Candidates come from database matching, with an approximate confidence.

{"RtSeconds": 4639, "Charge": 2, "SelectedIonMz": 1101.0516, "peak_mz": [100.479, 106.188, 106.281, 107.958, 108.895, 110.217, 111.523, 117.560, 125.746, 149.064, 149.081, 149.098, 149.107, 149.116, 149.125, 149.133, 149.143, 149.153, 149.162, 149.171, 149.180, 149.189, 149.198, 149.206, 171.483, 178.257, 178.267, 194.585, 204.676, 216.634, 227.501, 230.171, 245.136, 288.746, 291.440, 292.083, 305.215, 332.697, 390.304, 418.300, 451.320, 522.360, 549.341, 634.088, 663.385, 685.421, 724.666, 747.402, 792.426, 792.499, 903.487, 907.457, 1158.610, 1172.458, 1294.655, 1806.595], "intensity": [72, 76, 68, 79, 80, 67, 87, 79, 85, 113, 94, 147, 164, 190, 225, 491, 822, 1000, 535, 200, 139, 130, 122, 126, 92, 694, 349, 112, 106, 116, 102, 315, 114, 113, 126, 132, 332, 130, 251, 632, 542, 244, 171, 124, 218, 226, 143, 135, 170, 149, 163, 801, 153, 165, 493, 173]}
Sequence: (+304.21)-LMNEDPMYSMYAK(+304.21)
Confidence in the match: 99%
Also possible: none found
Modified residues: a TMTpro tag on the N-terminus and a TMTpro tag on K13; Chemical formula: C85[13C]14H155N17[15N]4O28S3; Theoretical neutral mass: 2200.0864 Da; Bonds covered: 9 of 12; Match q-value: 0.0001; Protein match: Signal transducing adapter molecule 1 (Stam, P70297); Residues: 374-386; Protein's organism: Mus musculus; Measured neutral mass: 2200.089 Da; Order taken from the database: P6-Y8, S9-M10
What each peak is:
- 907.457: b5
- 418.300: b1
- 451.320: y1
- 1294.655: y8
- 305.215: tag ion
- 390.304: a1
- 522.360: y2
- 685.421: y3
- 663.385: b3
- 549.341: b2
- 792.426: b4
- 903.487: y5

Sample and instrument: The sample under study is from Mus musculus. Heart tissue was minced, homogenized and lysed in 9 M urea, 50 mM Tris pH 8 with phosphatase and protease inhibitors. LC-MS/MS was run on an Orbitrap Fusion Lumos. Digestion protease: trypsin. Setup: Orbitrap Fusion Lumos, HCD.